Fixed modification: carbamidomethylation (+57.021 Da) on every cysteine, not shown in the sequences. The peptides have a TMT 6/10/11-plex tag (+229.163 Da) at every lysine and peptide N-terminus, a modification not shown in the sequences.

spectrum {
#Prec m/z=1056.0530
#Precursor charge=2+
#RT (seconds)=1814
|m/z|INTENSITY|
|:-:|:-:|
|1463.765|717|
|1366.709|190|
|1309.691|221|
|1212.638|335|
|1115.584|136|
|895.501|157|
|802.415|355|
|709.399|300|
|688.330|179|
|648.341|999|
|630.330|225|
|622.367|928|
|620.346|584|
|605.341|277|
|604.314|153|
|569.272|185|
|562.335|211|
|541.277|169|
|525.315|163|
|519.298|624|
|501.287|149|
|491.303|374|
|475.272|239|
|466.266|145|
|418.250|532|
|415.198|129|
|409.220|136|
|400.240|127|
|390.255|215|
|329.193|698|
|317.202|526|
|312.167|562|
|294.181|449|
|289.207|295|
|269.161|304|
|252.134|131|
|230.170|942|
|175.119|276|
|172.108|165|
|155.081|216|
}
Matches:
1. STTEPGPPGYSVSPPVPGR - 0.99
Mods: only the fixed ones
Theoretical neutral mass: 2110.0898 Da
Cleavages seen: 14 of 18
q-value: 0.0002
Protein match: Hepatic and glial cell adhesion molecule (Hepacam, A0A8I6B3X3)
Protein's organism: Rattus norvegicus
Measured neutral mass: 2110.091 Da
Order not shown by the fragments: G9-Y10, S11-V12, P15-V16, P17-G18
Labelled peaks: 648.341 = b4, 230.170 = whole tag, 622.367 = y6, 1463.765 = y15, 329.193 = y3, 519.298 = b3, 620.346 = a4, 312.167 = y3-NH3, 418.250 = b2, 317.202 = b1, 294.181 = internal-PPV, 491.303 = a3, 802.415 = b6, 1212.638 = y12, 709.399 = y7, 289.207 = a1, 605.341 = y6-NH3, 175.119 = y1, 630.330 = b4-H2O, 1309.691 = y13, 155.081 = internal-PG, 390.255 = a2, 1366.709 = y14, 569.272 = internal-PGPPGY, 525.315 = y5, 895.501 = y9, 501.287 = b3-H2O, 1115.584 = y11, 252.134 = internal-PGP, 415.198 = internal-PPGY, 400.240 = b2-H2O

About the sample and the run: The sample derives from Rattus norvegicus. Experimental condition: material: whole brain. The proteins underwent trypsin digestion. Tandem mass spectra were obtained on Orbitrap Fusion by means of HCD fragmentation.